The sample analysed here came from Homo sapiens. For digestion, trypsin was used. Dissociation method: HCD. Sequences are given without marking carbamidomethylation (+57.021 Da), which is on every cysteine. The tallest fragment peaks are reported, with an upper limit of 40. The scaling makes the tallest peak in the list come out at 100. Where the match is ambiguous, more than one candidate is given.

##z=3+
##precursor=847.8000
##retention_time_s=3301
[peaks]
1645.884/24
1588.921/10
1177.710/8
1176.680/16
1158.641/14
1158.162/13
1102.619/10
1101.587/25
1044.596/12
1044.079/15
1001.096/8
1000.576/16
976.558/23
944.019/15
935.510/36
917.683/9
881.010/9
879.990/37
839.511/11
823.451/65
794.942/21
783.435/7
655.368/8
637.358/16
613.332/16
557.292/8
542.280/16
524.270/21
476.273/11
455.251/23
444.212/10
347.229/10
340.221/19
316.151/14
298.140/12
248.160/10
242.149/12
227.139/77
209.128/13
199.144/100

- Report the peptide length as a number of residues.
  A total of 23 residues.

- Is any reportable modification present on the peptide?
  Yes. On the peptide: acetylation on the N-terminus.

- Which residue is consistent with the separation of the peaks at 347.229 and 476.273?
  The distance between the peaks is 129.044, which fits the residue mass of glutamate (E), 129.043.

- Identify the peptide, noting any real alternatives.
  [Acetyl]-ALLDSLQLGPDSLTVHLIHEVTK (prob. 99%)

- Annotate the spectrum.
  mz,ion
248.160,y_2
347.229,y_3
476.273,y_4
613.332,y_5
839.511,y_7
976.558,y_8
1176.680,y_10
794.942,y_14++
1645.884,y_15
823.451,y_15++
879.990,y_16++
944.019,y_17++
1000.576,y_18++
1044.079,y_19++
1101.587,y_20++
227.139,b_2
340.221,b_3
455.251,b_4
542.280,b_5
655.368,b_6
783.435,b_7
209.128,b_2-H2O
524.270,b_5-H2O
637.358,b_6-H2O
935.510,b_9-H2O
199.144,a_2
242.149,int LQ
298.140,int LDS-H2O
316.151,int LDS
444.212,int DSLQ